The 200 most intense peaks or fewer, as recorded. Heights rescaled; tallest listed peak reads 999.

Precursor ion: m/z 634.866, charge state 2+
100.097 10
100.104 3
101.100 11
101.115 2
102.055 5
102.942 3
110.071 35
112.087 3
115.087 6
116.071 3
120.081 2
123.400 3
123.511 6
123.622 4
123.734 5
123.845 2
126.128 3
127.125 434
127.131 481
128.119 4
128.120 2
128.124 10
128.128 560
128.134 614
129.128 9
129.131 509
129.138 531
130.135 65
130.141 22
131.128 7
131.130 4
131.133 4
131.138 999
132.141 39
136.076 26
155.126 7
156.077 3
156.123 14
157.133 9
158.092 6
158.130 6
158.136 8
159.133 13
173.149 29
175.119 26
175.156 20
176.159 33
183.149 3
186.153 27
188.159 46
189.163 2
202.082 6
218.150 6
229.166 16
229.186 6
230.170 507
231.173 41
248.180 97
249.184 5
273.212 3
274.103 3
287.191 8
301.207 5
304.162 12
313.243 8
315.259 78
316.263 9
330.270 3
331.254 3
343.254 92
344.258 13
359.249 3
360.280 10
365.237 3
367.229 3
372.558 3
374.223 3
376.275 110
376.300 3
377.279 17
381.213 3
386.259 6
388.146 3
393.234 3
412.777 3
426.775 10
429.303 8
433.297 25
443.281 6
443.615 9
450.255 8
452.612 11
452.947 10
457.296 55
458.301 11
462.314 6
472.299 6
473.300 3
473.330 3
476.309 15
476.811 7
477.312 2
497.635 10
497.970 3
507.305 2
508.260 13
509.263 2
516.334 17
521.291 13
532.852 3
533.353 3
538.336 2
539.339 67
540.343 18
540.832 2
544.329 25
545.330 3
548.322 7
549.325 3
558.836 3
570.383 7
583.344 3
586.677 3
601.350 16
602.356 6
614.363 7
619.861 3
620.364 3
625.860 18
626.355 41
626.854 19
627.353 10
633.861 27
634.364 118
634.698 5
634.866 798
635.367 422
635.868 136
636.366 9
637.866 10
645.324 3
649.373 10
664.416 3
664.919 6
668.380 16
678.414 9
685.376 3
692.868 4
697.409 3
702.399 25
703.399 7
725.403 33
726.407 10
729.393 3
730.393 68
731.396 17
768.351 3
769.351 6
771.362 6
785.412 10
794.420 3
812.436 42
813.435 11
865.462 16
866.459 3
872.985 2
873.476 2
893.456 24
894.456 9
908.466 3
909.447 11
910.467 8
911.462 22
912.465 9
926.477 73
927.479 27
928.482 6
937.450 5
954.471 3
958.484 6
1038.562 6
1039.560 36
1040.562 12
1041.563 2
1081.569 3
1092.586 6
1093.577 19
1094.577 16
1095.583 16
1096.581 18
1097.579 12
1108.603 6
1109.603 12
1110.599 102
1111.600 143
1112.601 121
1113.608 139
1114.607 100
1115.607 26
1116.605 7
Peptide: [TMT6plex]-LNSGEYK[TMT6plex]
Estimated probability: 0.99
Chemical formula: C51[13C]8H95N11[15N]2O17; Calculated mass: 1267.7178 Da; Intensity explained: 79%; Cleavages seen: 6 of 6; Protein match: Staphylococcal nuclease domain-containing protein (SND1, A0A669EM35); Position in protein: 359-365; Measured neutral mass: 1267.717 Da; Residues the ladder does not order: none
Matched peaks: 102.055 Imm-E; 126.128 reporter ion; 127.125 reporter ion; 127.131 reporter ion; 128.124 reporter ion; 128.128 reporter ion; 128.134 reporter ion; 129.128 reporter ion; 129.131 reporter ion; 129.138 reporter ion; 130.135 reporter ion; 130.141 reporter ion; 131.130 reporter ion; 131.133 reporter ion; 131.138 reporter ion; 132.141 reporter ion 13C; 136.076 Imm-Y; 230.170 intact tag; 231.173 intact tag 13C; 274.103 int(SGE); 315.259 a1; 316.263 a1 13C; 343.254 b1; 344.258 b1 13C; 359.249 y1-NH3; 376.275 y1; 377.279 y1 13C; 388.146 int(NSGE); 429.303 a2; 457.296 b2; 458.301 b2 13C; 516.334 a3; 539.339 y2; 540.343 y2 13C; 544.329 b3; 545.330 b3 13C; 583.344 b4-H2O; 601.350 b4; 602.356 b4 13C; 625.860 parent-H2O^2; 626.355 parent-NH3^2; 626.854 parent-NH3^2 13C; 627.353 parent-NH3^2 13C2; 634.866 parent^2; 635.367 parent^2 13C; 635.868 parent^2 13C2; 636.366 parent^2 13C3; 668.380 y3; 702.399 a5; 703.399 a5 13C; 725.403 y4; 726.407 y4 13C; 730.393 b5; 731.396 b5 13C; 794.420 y5-H2O; 812.436 y5; 813.435 y5 13C; 865.462 a6; 866.459 a6 13C; 893.456 b6; 894.456 b6 13C; 908.466 y6-H2O; 909.447 y6-NH3; 926.477 y6; 927.479 y6 13C; 928.482 y6 13C2

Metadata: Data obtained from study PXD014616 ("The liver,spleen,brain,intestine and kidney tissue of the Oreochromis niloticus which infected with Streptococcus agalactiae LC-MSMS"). Sample from Oreochromis niloticus niloticus. Sample conditions: fraction: 10. Protease: trypsin. Instrument and fragmentation method: Q Exactive, HCD.